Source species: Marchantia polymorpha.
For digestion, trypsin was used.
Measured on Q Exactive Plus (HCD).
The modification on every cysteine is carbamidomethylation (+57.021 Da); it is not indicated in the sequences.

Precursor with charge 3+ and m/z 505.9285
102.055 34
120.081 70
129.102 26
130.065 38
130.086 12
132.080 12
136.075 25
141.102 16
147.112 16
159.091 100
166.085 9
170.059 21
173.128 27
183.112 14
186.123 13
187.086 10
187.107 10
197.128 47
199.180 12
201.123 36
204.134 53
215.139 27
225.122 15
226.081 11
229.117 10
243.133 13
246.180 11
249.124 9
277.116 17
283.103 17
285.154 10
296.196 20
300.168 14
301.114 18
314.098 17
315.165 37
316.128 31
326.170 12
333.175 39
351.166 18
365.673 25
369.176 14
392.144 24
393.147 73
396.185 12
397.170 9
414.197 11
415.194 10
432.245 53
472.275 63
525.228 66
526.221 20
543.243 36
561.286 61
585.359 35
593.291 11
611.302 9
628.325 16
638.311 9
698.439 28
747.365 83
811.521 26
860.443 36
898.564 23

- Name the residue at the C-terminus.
  K, lysine.

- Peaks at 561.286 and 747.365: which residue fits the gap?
  The interval measures 186.079 and matches tryptophan (W), residue mass 186.079.

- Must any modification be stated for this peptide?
  No, nothing to report.

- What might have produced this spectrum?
  EIENGILWEVEGK 99%

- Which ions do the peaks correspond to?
  - 102.06: a1
- 129.10: y1-H2O
- 130.09: y1-NH3
- 147.11: y1
- 159.09: imm W
- 186.12: y2-H2O
- 187.11: y2-NH3
- 201.12: internal EV-CO
- 204.13: y2
- 215.14: a2
- 225.12: b2-H2O
- 229.12: internal EV
- 243.13: b2
- 283.10: internal ENG-H2O
- 285.15: internal NGI
- 300.17: internal LW
- 301.11: internal ENG
- 315.17: y3-H2O
- 316.13: internal WE
- 333.18: y3
- 365.67: y6-NH3(2+)
- 414.20: internal IENG
- 415.19: internal WEV
- 432.25: y4
- 525.23: b5-H2O
- 543.24: b5
- 561.29: y5
- 638.31: b6-H2O
- 747.37: y6
- 860.44: y7

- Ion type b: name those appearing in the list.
  b2 and b5.